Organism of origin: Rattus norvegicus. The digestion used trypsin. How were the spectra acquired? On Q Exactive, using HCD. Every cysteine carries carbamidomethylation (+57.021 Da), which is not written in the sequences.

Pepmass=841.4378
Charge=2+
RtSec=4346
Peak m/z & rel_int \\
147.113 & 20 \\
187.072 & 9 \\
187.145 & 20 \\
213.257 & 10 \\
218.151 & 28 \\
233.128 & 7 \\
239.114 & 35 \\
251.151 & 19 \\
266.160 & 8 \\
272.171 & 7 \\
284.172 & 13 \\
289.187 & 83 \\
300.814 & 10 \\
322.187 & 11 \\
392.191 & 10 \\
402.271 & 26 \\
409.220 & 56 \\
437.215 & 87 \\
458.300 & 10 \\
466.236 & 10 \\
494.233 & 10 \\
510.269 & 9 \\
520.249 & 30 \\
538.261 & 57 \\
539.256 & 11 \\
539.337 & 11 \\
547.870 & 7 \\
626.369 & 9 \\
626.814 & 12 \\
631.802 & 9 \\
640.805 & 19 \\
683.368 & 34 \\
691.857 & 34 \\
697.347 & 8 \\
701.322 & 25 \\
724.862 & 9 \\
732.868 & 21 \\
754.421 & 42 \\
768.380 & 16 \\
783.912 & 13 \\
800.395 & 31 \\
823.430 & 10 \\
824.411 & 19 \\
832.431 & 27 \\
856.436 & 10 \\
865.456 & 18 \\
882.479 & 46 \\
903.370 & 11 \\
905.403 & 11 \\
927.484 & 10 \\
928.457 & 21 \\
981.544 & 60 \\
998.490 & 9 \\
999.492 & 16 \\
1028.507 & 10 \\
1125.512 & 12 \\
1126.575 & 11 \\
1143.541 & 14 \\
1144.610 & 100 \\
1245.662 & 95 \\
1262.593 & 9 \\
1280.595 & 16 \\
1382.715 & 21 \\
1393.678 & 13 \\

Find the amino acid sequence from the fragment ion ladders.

The precursor ion (m/z 841.4378, charge 2+) has a neutral mass of 1680.861 Da.

y ions read from the C-terminal end; the starting point is water plus a proton (19.018):
y1 147.113: +128.095 = K
y2 218.151: +71.038 = A
y3 289.187: +71.036 = A
y4 402.271: +113.084 = L/I
y5 539.337: +137.066 = H
y6 626.369: +87.032 = S
y ion 754.421: +128.052 = maybe Q, or A + G; order not shown
y ion 882.479: +128.058 = Q
y ion 981.544: +99.065 = V
y ion 1144.610: +163.066 = Y
y ion 1245.662: +101.052 = T
y ion 1382.715: +137.053 = H
Subtract the last y ion from the whole peptide (MH+): 299.15 = maybe L/I + W; order not shown

The b ions, taken from the N-terminus, build up from a proton (1.007):
b ion 187.072: +186.065 = maybe W, or A + D, or E + G; order not shown
b ion 437.215: +250.143 = maybe H + L/I; order not shown
b ion 538.261: +101.046 = T
b ion 701.322: +163.061 = Y
b ion 800.395: +99.073 = V
b ion 928.457: +128.062 = Q
b ion 999.492: +71.035 = A
b ion 1143.541: +144.049 = maybe G + S; order not shown
b ion 1280.595: +137.054 = H
b ion 1393.678: +113.083 = L/I
MH+ - H2O - last b ion: 270.18 = an open gap

Joining the ladders at b 187.072 and y 1382.715: 113.09 = L/I
Joining the ladders at b 999.492 and y 626.369: 57.01 = G

The steps fix <gap 186.065>LHTYVQAGSHLAAK, where a mass stands for residues that they leave open. Mass does not tell L from I, so L stands for either.

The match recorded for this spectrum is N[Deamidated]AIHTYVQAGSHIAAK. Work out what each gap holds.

186.065 = N[Deamidated]A (calculated 186.064)
The peptide's calculated mass is 1680.858 Da.

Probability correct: 0.99
Marked peaks: 147.113 = y1 | 187.072 = b2 | 218.151 = y2 | 239.114 = int(HT) | 251.151 = int(IH) | 289.187 = y3 | 322.187 = int(AIH) | 402.271 = y4 | 409.220 = a4 | 437.215 = b4 | 510.269 = a5 | 520.249 = b5-H2O | 538.261 = b5 | 539.337 = y5 | 626.369 = y6 | 631.802 = b12-H2O 2+ | 640.805 = b12 2+ | 691.857 = y13 2+ | 697.347 = b13 2+ | 701.322 = b6 | 732.868 = b14 2+ | 754.421 = y8 | 768.380 = b15 2+ | 783.912 = y15 2+ | 800.395 = b7 | 832.431 = p-H2O 2+ | 865.456 = y9-NH3 | 882.479 = y9 | 928.457 = b8 | 981.544 = y10 | 999.492 = b9 | 1143.541 = b11 | 1144.610 = y11 | 1245.662 = y12 | 1262.593 = b12-H2O | 1280.595 = b12 | 1382.715 = y13 | 1393.678 = b13